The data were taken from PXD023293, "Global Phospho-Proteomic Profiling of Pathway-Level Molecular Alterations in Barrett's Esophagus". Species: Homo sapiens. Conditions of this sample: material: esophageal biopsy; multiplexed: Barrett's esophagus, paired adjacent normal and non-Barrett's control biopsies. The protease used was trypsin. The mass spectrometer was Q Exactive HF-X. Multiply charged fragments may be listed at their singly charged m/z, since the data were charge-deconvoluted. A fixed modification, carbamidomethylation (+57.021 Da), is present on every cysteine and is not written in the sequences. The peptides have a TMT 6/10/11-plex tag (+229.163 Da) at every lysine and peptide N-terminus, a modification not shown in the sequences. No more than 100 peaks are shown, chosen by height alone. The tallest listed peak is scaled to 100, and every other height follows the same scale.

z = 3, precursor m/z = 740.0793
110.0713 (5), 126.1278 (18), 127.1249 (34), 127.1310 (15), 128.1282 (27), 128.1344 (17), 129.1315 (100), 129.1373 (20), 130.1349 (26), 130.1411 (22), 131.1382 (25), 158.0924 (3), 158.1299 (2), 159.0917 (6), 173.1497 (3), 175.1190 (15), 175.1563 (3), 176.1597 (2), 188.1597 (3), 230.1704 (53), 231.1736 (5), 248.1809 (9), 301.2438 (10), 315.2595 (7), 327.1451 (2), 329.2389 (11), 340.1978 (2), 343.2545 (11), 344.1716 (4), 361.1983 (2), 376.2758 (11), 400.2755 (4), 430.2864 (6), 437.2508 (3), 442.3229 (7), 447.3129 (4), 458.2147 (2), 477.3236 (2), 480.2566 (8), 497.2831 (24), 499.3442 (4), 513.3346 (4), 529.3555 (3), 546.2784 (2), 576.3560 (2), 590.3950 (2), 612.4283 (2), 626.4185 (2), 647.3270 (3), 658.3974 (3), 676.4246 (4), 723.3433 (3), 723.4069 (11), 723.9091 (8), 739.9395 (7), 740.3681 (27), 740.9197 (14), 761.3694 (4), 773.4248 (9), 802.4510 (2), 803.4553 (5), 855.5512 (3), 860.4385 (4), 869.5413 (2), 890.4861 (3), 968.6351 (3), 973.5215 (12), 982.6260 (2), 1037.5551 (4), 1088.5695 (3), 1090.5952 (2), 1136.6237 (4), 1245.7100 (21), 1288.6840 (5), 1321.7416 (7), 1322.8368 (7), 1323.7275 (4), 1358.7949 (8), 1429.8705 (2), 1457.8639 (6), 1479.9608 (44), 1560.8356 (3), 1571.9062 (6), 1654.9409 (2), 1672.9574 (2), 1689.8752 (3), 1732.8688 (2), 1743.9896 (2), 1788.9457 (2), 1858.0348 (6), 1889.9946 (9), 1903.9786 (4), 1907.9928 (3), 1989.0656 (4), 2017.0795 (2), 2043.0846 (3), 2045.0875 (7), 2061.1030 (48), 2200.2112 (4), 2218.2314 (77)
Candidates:
  VTVEDKDLVNTANWR [0.99]
Modifications: only the fixed ones; Formula: C92[13C]8H162N24[15N]2O30; Explained intensity: 63%; Bond coverage: 13 of 14; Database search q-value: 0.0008
Assigned peaks: [(175.1190, "y1"), (361.1983, "y2"), (546.2784, "y4"), (647.3270, "y5"), (761.3694, "y6"), (860.4385, "y7"), (973.5215, "y8"), (723.4069, "y10(2+)"), (1560.8356, "y11"), (1689.8752, "y12"), (1788.9457, "y13"), (1889.9946, "y14"), (329.2389, "b1"), (430.2864, "b2"), (529.3555, "b3"), (658.3974, "b4"), (773.4248, "b5"), (1245.7100, "b7"), (1358.7949, "b8"), (1457.8639, "b9"), (1571.9062, "b10"), (1672.9574, "b11"), (1743.9896, "b12"), (1858.0348, "b13"), (158.0924, "y1-NH3"), (344.1716, "y2-NH3"), (458.2147, "y3-NH3"), (1654.9409, "b11-H2O"), (301.2438, "a1"), (1429.8705, "a9"), (2218.2314, "p"), (159.0917, "immonium W"), (230.1704, "cleaved tag"), (126.1278, "tag reporter"), (127.1249, "tag reporter"), (127.1310, "tag reporter"), (128.1282, "tag reporter"), (128.1344, "tag reporter"), (129.1315, "tag reporter"), (129.1373, "tag reporter"), (130.1349, "tag reporter"), (130.1411, "tag reporter"), (131.1382, "tag reporter"), (231.1736, "cleaved tag M+1"), (723.9091, "y10(2+) M+1")]